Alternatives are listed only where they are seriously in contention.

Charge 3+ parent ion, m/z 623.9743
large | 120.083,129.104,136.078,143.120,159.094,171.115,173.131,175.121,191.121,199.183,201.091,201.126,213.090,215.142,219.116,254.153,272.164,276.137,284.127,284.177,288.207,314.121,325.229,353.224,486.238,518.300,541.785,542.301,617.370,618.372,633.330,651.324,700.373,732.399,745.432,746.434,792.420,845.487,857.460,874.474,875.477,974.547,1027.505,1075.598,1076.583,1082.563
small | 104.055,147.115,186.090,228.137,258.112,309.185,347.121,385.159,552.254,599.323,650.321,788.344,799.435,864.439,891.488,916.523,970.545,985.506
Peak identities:
147.115  y1 +K
284.177  y2 +H
486.238  y4 +SD
599.323  y5 +L
700.373  y6 +T
799.435  y7 +V
985.506  y9 +N[Deamidated]A
1082.563  y10 +P
541.785  y10++
347.121  b2 +WC[Carbamidomethyl]
788.344  b7
129.104  y1-H2O
159.094  imm. W
Likeliest peptide: WC[Carbamidomethyl]AAEGLPN[Deamidated]AVTLSDHK
Confidence: 85%
Could also be: another sequence or form, probability 15%
Intensity explained: 16%; Cleavages seen: 9 of 16; Organism: Brochothrix thermosphacta; Measured neutral mass: 1868.901 Da; Residues the ladder does not order: W1-C2, A3-L7, N9-A10, S14-D15

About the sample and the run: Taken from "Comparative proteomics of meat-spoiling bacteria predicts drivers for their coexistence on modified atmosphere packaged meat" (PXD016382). Sample details: material: bacterial cells; medium: meat simulation medium; time: exponential growth phase. The protein sample was treated with trypsin for digestion. The instrument in this experiment was Q Exactive HF-X; ions were fragmented by HCD.